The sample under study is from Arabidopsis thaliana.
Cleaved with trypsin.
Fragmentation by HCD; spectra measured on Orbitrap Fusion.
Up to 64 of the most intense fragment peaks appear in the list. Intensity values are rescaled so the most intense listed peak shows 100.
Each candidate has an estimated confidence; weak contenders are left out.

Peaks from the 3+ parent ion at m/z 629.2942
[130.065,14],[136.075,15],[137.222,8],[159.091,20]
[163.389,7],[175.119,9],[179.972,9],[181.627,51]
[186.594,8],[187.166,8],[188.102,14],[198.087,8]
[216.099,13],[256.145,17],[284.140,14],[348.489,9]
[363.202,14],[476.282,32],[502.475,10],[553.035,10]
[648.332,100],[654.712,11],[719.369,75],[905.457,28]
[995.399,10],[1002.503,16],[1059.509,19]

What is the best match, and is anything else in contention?
NTVFDSYGPWAGDISTR
Posterior probability: 0.99

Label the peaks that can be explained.
m/z 175.119: y1
m/z 363.202: y3
m/z 476.282: y4
m/z 648.332: y6
m/z 719.369: y7
m/z 905.457: y8
m/z 1002.503: y9
m/z 1059.509: y10
m/z 216.099: b2
m/z 198.087: b2-18
m/z 188.102: a2
m/z 256.145: internal-PW-28
m/z 284.140: internal-PW
m/z 136.075: immonium Y
m/z 159.091: immonium W

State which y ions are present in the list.
y1, y3, y4, y6, y7, y8, y9 and y10.

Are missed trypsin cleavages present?
No missed sites.

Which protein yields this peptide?
Putative elongation factor TypA-like SVR3, chloroplastic (SVR3, F4K410), residues 544 to 560 (shared; other genes: 2).